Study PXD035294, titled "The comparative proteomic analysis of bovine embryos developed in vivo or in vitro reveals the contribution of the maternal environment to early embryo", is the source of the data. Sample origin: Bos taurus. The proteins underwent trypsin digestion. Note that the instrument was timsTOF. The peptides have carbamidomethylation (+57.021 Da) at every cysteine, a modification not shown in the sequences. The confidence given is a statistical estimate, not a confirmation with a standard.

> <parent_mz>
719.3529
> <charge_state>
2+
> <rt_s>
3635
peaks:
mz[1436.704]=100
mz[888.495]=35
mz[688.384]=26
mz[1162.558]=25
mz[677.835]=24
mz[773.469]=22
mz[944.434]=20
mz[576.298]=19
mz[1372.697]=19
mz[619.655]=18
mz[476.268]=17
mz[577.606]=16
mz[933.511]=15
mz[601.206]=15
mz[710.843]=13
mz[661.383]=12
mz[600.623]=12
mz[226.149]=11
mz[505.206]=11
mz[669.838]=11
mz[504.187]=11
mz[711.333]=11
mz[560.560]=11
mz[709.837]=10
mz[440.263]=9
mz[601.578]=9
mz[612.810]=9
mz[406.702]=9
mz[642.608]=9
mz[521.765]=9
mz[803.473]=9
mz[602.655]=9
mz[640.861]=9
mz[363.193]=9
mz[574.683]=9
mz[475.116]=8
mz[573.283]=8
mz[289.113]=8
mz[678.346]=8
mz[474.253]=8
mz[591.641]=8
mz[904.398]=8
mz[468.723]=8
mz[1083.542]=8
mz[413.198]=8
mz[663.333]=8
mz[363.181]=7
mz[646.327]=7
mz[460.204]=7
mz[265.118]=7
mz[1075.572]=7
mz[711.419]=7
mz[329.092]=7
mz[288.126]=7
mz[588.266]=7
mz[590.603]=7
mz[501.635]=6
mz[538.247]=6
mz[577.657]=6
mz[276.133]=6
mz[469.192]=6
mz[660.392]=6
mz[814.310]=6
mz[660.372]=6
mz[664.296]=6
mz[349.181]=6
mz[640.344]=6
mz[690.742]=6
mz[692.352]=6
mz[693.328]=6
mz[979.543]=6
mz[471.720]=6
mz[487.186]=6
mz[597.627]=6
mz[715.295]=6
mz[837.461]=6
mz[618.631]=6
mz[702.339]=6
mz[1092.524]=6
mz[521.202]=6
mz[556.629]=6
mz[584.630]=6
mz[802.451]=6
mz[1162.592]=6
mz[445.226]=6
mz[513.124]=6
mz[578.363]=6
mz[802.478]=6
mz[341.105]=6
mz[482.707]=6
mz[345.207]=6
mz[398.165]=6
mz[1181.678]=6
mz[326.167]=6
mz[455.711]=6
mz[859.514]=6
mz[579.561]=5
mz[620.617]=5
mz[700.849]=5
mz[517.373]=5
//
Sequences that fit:
- FQDNCLAILESK, 90%
Formula: C62H100N16O21S
Calculated monoisotopic mass: 1436.6970 Da
Bonds covered: 6 of 11
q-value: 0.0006
Taxon: Bos taurus
Measured neutral mass: 1436.691 Da
Residues whose order the peaks leave open: F1-Q2, D3-N4, A7-I8, E10-K12
Annotation: b2 at 276.133; y3 at 363.193; y4 at 476.268; b4-H2O at 487.186; b4 at 505.206; y10-NH3^2 at 573.283; y6 at 660.392; prec-NH3^2 at 710.843; y7 at 773.469; y8 at 933.511; b8-H2O at 944.434; y10 at 1162.592